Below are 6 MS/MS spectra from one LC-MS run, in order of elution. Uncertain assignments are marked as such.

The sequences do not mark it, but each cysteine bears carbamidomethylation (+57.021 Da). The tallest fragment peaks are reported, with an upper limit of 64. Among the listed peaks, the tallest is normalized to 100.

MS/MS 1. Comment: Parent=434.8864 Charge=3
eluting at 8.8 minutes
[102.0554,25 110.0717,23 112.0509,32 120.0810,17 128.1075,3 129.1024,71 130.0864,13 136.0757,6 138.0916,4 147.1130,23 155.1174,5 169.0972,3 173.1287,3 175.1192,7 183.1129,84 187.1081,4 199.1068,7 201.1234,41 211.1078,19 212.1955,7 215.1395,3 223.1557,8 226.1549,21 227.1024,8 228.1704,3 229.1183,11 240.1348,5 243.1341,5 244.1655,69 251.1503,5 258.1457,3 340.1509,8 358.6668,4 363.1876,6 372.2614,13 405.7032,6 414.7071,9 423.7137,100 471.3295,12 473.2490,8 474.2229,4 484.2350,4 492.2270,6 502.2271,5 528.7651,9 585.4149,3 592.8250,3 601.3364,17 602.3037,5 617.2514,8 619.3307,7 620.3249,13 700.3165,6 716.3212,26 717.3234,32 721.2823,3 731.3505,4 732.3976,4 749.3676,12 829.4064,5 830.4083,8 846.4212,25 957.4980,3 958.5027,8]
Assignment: EVEVPEKESEK (prob. 99%)
Mods: none; Calculated mass: 1301.6351 Da; Matched intensity: 45%; Backbone bonds with an ion: 8 of 10; Measured neutral mass: 1301.637 Da
Fragment ions:
y1: 147.1130
y3: 363.1876
y4: 492.2270
y5: 620.3249
y6: 749.3676
y7: 846.4212
y7 2+: 423.7137
y8 2+: 473.2490
b2: 229.1183
y1-H2O: 129.1024
y1-NH3: 130.0864
y2-H2O: 258.1457
y4-H2O: 474.2229
y6-H2O: 731.3505
y7-H2O 2+: 414.7071
y9-H2O 2+: 528.7651
b2-H2O: 211.1078
b3-H2O: 340.1509
a1: 102.0554
a2: 201.1234
int. PEKESE: 700.3165
Probably mixed in: VDRETDIVKPK, 3+, precursor 433.91. Ions: y2 244.1655, y3 372.2614, y4 471.3295, b6 716.3212, b7 829.4064

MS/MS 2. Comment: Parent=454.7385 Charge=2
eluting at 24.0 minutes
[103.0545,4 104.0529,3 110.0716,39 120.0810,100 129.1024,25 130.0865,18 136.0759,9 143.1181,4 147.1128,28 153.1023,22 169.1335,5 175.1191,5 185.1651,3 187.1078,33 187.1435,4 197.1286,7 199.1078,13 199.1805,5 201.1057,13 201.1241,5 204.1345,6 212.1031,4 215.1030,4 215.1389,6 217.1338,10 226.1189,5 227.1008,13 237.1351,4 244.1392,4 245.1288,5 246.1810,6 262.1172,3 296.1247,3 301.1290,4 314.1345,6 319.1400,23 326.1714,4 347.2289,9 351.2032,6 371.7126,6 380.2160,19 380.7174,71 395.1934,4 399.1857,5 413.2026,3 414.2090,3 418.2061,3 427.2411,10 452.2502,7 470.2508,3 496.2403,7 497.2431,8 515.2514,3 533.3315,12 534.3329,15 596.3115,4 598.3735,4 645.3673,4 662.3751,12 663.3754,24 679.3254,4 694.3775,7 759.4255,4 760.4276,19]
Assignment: DVEITFGK (prob. 99%)
Mods: none; Calculated mass: 907.4651 Da; Matched intensity: 32%; Backbone bonds with an ion: 5 of 7; Measured neutral mass: 907.462 Da
Fragment ions:
y1: 147.1128
y2: 204.1345
y3: 351.2032
y4: 452.2502
y6: 694.3775
b2: 215.1030
y1-H2O: 129.1024
y1-NH3: 130.0865
a2: 187.1078
immonium F: 120.0810

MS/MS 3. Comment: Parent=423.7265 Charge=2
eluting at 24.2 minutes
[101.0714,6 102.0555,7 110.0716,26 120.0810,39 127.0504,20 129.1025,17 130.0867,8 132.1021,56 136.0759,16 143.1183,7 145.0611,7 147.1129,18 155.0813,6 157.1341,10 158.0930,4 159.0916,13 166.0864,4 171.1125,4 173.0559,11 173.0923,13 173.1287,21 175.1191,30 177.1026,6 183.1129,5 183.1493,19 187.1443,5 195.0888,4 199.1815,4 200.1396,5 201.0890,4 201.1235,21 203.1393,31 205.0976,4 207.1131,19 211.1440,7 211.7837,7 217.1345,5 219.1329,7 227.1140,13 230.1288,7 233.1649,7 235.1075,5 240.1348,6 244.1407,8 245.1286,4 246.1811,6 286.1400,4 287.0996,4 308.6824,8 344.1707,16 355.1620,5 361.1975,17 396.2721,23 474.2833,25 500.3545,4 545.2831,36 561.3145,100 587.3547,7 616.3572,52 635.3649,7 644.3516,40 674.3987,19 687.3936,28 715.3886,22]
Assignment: GDISLWR (prob. 99%)
Mods: none; Calculated mass: 845.4396 Da; Matched intensity: 26%; Backbone bonds with an ion: 5 of 6; Measured neutral mass: 845.438 Da
Fragment ions:
y1: 175.1191
y2: 361.1975
y3: 474.2833
y4: 561.3145
y5: 674.3987
b2: 173.0559
b3: 286.1400
y1-NH3: 158.0930
y2-NH3: 344.1707
b4-H2O: 355.1620
a2: 145.0611
immonium W: 159.0916

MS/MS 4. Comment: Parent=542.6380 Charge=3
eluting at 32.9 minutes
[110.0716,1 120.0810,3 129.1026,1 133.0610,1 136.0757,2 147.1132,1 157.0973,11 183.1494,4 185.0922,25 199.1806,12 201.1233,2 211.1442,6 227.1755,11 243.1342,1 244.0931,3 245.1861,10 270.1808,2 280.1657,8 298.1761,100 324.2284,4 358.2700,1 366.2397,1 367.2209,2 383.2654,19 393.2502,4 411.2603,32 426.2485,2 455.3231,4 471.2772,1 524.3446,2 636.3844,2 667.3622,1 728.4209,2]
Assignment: LAHLIDETPPLPGPR (prob. 55%)
Measured neutral mass: 1624.892 Da
Fragment ions:
y4: 426.2485
y6: 636.3844
y7 2+: 367.2209
immonium H: 110.0716

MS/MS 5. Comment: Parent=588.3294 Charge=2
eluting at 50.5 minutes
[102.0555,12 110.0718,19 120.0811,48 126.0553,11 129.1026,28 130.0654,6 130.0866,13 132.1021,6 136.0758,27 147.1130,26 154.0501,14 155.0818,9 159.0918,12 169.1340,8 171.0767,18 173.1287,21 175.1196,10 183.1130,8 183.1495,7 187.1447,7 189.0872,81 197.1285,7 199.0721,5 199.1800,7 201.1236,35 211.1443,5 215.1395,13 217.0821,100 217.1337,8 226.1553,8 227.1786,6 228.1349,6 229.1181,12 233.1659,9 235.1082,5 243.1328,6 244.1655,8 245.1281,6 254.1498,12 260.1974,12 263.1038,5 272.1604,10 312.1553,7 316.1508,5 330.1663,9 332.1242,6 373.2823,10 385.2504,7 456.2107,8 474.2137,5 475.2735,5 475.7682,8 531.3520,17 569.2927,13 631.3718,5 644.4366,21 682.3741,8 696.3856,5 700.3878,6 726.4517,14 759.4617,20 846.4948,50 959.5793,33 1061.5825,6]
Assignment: SELSDLGTLIK (prob. 99%)
Mods: none; Calculated mass: 1174.6445 Da; Matched intensity: 61%; Backbone bonds with an ion: 8 of 10; Measured neutral mass: 1174.644 Da
Fragment ions:
y1: 147.1130
y2: 260.1974
y3: 373.2823
y5: 531.3520
y6: 644.4366
y7: 759.4617
y8: 846.4948
y9: 959.5793
b2: 217.0821
b3: 330.1663
y1-H2O: 129.1026
y1-NH3: 130.0866
b2-H2O: 199.0721
b3-H2O: 312.1553
a2: 189.0872
int. LS-CO: 173.1287
int. LS-H2O: 183.1130
int. TL-CO: 187.1447
int. TL-H2O: 197.1285
int. LS: 201.1236
int. TL: 215.1395
int. DL: 229.1181
int. EL: 243.1328
int. LGT-H2O: 254.1498
int. LGT: 272.1604
int. LSD: 316.1508
immonium E: 102.0555

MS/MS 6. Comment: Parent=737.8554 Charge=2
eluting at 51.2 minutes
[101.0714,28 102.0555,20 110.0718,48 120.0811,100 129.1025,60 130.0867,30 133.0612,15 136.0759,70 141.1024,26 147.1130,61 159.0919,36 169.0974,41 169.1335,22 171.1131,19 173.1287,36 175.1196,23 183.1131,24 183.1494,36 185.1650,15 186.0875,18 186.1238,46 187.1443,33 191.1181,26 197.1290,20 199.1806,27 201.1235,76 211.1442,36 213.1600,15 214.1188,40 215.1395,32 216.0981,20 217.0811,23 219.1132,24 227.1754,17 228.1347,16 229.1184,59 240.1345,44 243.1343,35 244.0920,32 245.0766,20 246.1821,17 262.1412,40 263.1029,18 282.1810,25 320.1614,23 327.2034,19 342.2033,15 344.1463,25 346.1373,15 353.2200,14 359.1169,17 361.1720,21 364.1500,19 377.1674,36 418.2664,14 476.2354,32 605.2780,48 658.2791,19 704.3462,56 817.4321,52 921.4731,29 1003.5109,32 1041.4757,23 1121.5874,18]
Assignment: LDDQWLVEVDDK (prob. 99%)
Mods: none; Calculated mass: 1473.6987 Da; Matched intensity: 36%; Backbone bonds with an ion: 10 of 11; Measured neutral mass: 1473.696 Da
Fragment ions:
y1: 147.1130
y2: 262.1412
y3: 377.1674
y4: 476.2354
y5: 605.2780
y6: 704.3462
y7: 817.4321
y8: 1003.5109
b2: 229.1184
b3: 344.1463
b5: 658.2791
y1-H2O: 129.1025
y1-NH3: 130.0867
a2: 201.1235
int. LVE: 342.2033
immonium Q: 101.0714
immonium E: 102.0555
immonium W: 159.0919

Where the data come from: The biological material was derived from Saccharomyces cerevisiae. Protease for the digest: trypsin. Recorded with HCD fragmentation (instrument: Q Exactive HF).